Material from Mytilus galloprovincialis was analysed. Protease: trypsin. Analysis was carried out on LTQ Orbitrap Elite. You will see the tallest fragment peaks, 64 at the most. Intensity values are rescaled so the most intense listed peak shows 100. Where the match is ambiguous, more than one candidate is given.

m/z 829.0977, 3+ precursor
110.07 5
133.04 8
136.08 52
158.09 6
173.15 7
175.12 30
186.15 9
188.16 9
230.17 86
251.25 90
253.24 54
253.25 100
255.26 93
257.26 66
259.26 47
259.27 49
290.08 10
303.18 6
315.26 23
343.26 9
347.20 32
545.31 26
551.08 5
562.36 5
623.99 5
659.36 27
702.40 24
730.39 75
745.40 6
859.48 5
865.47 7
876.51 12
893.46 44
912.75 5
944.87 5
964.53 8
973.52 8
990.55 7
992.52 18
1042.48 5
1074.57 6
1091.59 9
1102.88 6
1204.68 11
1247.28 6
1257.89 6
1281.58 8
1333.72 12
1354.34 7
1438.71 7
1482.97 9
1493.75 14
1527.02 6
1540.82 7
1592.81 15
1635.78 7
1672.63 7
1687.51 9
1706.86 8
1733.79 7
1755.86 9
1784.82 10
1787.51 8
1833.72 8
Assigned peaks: whole tag (230.17) | b6 (730.39) | imm(Y) (136.08) | b7 (893.46) | y3 (347.20) | y1 (175.12) | b5 (659.36) | b3 (545.31) | a6 (702.40) | a1 (315.26) | b8 (992.52) | y12 (1592.81) | y11 (1493.75) | y10 (1333.72) | y6 (876.51) | y9 (1204.68) | b1 (343.26) | y8 (1091.59) | y13 (1755.86) | imm(C(cam)) (133.04) | y7-NH3 (973.52) | b10 (1281.58) | a8 (964.53) | y7 (990.55) | y1-NH3 (158.09) | y8-NH3 (1074.57) | y6-NH3 (859.48)
Best candidate: [+229.1629]-LSDGGAYVC[+57.0215]EITNGK[+229.1629]DTAR
Probability: 0.99
PTMs: a TMT 6/10/11-plex tag on the N-terminus, carbamidomethylation on C9 and a TMT 6/10/11-plex tag on K15
Molecular formula: C99[13C]8H175N27[15N]2O36S
Theoretical neutral mass: 2484.2684 Da
Error: +1.1 ppm
Share of listed intensity explained: 45%
Bond coverage: 13 of 18
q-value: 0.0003
Measured neutral mass: 2484.271 Da